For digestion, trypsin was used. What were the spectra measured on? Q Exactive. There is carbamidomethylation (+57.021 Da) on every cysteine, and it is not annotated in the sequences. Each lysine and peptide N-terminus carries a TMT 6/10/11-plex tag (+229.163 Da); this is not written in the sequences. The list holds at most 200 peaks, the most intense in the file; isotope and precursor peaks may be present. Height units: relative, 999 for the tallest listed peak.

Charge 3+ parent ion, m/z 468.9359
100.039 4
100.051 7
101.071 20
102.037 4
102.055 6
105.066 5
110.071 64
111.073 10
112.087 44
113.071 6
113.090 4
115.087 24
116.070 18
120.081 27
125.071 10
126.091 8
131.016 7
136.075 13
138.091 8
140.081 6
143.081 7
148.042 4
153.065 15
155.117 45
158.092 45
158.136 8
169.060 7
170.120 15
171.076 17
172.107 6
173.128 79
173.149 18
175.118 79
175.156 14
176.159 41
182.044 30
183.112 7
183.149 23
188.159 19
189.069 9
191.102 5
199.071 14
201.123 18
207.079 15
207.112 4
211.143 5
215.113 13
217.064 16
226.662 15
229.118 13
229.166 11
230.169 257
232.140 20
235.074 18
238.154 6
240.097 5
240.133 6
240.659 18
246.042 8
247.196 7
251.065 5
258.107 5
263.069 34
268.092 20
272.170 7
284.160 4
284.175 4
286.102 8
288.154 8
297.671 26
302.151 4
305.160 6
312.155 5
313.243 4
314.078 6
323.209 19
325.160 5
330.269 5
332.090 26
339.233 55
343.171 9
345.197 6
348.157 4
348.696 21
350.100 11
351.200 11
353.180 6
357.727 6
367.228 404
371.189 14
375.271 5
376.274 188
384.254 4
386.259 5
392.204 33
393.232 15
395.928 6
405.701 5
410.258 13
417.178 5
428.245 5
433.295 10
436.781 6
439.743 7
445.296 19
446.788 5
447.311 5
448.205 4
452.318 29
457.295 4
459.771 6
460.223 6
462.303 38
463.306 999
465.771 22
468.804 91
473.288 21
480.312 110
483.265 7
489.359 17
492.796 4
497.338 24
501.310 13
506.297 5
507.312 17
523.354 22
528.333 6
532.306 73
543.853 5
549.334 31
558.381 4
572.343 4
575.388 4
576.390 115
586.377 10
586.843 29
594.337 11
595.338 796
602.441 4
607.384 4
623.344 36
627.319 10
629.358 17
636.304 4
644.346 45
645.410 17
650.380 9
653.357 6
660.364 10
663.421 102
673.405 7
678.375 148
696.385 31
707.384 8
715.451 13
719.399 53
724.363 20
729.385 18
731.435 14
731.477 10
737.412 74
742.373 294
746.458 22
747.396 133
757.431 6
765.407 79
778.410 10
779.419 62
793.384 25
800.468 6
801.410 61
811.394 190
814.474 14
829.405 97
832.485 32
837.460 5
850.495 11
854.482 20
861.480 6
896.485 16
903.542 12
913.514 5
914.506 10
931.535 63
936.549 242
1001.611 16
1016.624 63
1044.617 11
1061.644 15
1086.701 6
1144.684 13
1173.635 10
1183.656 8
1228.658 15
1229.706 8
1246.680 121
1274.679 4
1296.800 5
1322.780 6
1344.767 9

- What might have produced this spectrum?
  HIDM(ox)SISK (high, 99%)

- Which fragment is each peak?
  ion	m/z
y(2)	463.306
b(3)	595.338
b(1)	367.228
b(4)	742.373
cleaved tag	230.169
b(5)-H2O	811.394
y(1)	376.274
b(4)-CH4SO	678.375
y(3)	576.390
b(2)	480.312
y(4)	663.421
b(5)	829.405
internal SI-CO	173.128
b(5)-CH4SO	765.407
imm. H	110.071
a(5)	801.410
a(1)	339.233
b(2)-H2O	462.303
internal DM(ox)	263.069
a(2)	452.318
internal DM(ox)S-H2O	332.090
y(5)-CH4SO	746.458
b(4)-H2O	724.363
y(2)-H2O	445.296
y(4)-H2O(2+)	323.209
internal M(ox)S	235.074
internal SI	201.123
b(2)(2+)	240.659
y(4)-H2O	645.410
internal M(ox)S-H2O	217.064
internal M(ox)S-CO	207.079
internal ID	229.118
internal DM(ox)S	350.100
imm. H 13C	111.073
internal SIS	288.154
internal SI-H2O	183.112
y(6)-CH4SO	861.480
internal M(ox)SI	348.157
y(3)-H2O	558.381

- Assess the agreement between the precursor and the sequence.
  Referenced to the computed m/z of 468.9356, the error is +0.7 ppm.

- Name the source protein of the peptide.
  Oligomycin sensitivity conferral protein (NEMVEDRAFT_v1g94346, A7RV43), residues 193 to 200.